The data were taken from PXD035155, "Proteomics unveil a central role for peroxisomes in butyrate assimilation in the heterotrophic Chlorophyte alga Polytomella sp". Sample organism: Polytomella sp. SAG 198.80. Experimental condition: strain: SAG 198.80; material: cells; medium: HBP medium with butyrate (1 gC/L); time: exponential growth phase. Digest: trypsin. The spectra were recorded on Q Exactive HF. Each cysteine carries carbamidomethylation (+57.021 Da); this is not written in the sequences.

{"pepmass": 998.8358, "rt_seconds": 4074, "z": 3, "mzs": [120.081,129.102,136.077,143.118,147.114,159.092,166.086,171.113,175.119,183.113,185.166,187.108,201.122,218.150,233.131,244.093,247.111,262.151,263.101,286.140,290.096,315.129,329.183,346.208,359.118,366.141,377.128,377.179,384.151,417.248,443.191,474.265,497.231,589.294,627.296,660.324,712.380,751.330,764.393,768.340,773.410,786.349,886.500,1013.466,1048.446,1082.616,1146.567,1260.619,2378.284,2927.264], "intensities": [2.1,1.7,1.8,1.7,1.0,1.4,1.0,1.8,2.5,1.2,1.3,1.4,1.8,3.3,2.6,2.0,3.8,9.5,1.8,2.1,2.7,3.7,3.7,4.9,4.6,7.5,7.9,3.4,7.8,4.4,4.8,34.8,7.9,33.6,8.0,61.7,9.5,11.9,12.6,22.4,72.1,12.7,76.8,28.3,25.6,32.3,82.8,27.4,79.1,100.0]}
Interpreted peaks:
- 147.114: y1
- 218.150: y2
- 346.208: y3
- 417.248: y4
- 474.265: y5
- 589.294: y6
- 660.324: y7
- 773.410: y8
- 886.500: y9
- 244.093: b2
- 786.349: b8
- 1048.446: b10
- 1260.619: b12
- 129.102: y1-18
- 201.122: y2-17
- 329.183: y3-17
- 286.140: y6-18^2+
- 1082.616: y11-64
- 384.151: b4-18
- 497.231: b5-18
- 768.340: b8-18
- 143.118: int(LG-28)
- 171.113: int(LG)
- 247.111: int(VM(ox))
- 263.101: int(FD)
- 290.096: int(SSD)
- 315.129: int(ADGA)
- 377.128: int(SSSD)
- 120.081: imm F
Matches:
1. ENGTLGDVFDVISSSDLVM(ox)LLIADGAQAK - 0.90
Theoretical neutral mass: 2993.4903 Da
Precursor mass error: -1.6 ppm
Matched intensity: 55%
Cleavages seen: 13 of 28
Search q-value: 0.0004
Protein: Acetohydroxy-acid reductoisomerase (PPAR00522_LOCUS1196, A0A7S0UNF4)
Location: 142-170
Measured neutral mass: 2993.486 Da
Order taken from the database: E1-N2, G3-V8, F9-D10, V11-I12, S13-L20